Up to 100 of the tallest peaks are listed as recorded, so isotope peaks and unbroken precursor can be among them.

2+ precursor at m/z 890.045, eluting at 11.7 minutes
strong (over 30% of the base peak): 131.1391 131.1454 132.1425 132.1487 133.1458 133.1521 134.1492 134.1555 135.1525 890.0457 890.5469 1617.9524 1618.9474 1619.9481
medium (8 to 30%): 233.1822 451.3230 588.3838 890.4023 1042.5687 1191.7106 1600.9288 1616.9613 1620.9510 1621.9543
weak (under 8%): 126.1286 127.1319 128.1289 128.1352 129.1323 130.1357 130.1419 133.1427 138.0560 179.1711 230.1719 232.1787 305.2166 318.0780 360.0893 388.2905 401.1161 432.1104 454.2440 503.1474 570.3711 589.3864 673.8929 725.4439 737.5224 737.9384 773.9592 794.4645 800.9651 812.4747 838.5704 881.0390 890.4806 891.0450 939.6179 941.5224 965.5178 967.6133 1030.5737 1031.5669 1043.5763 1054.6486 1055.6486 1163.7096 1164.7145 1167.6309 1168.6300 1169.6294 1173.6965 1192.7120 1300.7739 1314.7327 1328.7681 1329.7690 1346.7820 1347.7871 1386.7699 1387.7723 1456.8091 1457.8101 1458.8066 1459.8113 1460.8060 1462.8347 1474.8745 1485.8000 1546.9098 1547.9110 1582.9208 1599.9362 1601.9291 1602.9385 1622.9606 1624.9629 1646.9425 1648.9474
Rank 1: (tmtpro)-K(tmtpro)TESHHK(tmtpro)
Confidence in the match: 0.99
Lower-ranked matches: none
Modifications: a TMTpro tag on the N-terminus, a TMTpro tag on K1 and a TMTpro tag on K7
Calculated mass: 1778.0621 Da
Matched intensity: 68%
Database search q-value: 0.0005
Order not fixed by the main ion series: none
Assigned peaks: parent^2 (890.0457) | reporter (133.1521) | reporter (132.1425) | reporter (135.1525) | reporter (132.1487) | reporter (134.1555) | reporter (131.1391) | parent^2+i (890.5469) | reporter (134.1492) | reporter (131.1454) | reporter (133.1458) | y2 (588.3838) | y1 (451.3230) | b5 (1191.7106) | y6 (1042.5687) | a5 (1163.7096) | b4 (1054.6486) | y3 (725.4439) | b3 (967.6133) | b6 (1328.7681) | b1 (737.5224) | reporter (130.1419) | parent-H2O^2 (881.0390) | y4 (812.4747) | cleaved tag (305.2166) | reporter (130.1357) | b5+i (1192.7120) | y5 (941.5224) | y2+i (589.3864) | reporter (128.1289) | reporter (126.1286) | reporter (127.1319) | b6+i (1329.7690) | b5-H2O (1173.6965) | reporter (129.1323) | a5+i (1164.7145) | a6 (1300.7739) | b4+i (1055.6486) | reporter (128.1352) | parent^2+2i (891.0450) | b2 (838.5704) | a3 (939.6179) | y2-H2O (570.3711) | y4-H2O (794.4645) | y6+i (1043.5763) | reporter (133.1427)

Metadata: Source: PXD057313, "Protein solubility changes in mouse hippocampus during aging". Sample from Mus musculus. The sample: run type: fraction series; material: hippocampus; fraction: 9. Protease for the digest: trypsin. Mass spectrometer: Orbitrap Exploris 480. Fragmentation method: HCD.